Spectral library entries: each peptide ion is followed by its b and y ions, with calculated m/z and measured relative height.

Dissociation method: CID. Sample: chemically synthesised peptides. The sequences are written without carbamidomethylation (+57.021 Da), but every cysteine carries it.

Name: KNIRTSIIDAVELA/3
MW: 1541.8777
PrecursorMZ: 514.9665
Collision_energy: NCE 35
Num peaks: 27
203.139 7 y2
243.145 1 b2
256.669 1 b4 2+
332.182 2 y3
356.229 1 b3
407.251 1 b7 2+
431.250 1 y4
463.793 1 b8 2+
512.330 1 b4
521.306 1 b9 2+
556.825 2 b10 2+
594.335 1 y11 2+
606.359 18 b11 2+
613.378 1 b5
617.314 1 y6
650.877 1 y12 2+
670.880 100 b12 2+
700.410 1 b6
727.422 66 b13 2+
730.398 1 y7
813.494 1 b7
843.482 1 y8
926.578 1 b8
930.514 1 y9
1041.605 1 b9
1112.642 1 b10
1211.711 1 b11

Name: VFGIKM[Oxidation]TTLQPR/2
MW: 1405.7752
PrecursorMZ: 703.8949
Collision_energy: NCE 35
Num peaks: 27
247.144 21 b2
272.172 47 y2
304.166 45 b3
358.208 9 y6 2+
397.217 12 b7 2+
400.230 32 y3
417.250 27 b4
495.774 50 y8 2+
504.283 12 b9 2+
513.314 24 y4
545.345 16 b5
552.316 18 y9 2+
568.313 8 b10 2+
580.826 100 y10 2+
614.362 40 y5
654.361 81 y11 2+
692.380 33 b6
715.410 60 y6
793.428 9 b7
862.445 95 y7
894.475 6 b8
990.540 64 y8
1007.559 17 b9
1103.624 9 y9
1135.618 33 b10
1160.646 15 y10
1232.671 11 b11

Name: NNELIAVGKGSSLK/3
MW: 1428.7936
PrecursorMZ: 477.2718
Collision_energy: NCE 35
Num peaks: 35
147.113 3 y1
174.118 1 y3 2+
229.093 10 b2
246.145 2 y5 2+
260.197 1 y2
310.192 1 y6 2+
338.703 31 y7 2+
347.229 1 y3
358.136 9 b3
388.237 10 y8 2+
423.756 45 y9 2+
434.261 1 y4
470.267 1 b9 2+
471.220 1 b4
480.298 11 y10 2+
491.282 5 y5
498.777 1 b10 2+
536.840 46 y11 2+
542.293 4 b11 2+
584.304 4 b5
585.809 5 b12 2+
601.361 100 y12 2+
619.377 2 y6
642.351 16 b13 2+
655.341 17 b6
658.383 50 y13 2+
676.399 62 y7
754.409 1 b7
775.467 3 y8
811.431 1 b8
846.504 1 y9
939.526 1 b9
959.588 1 y10
1072.672 1 y11
1170.611 1 b12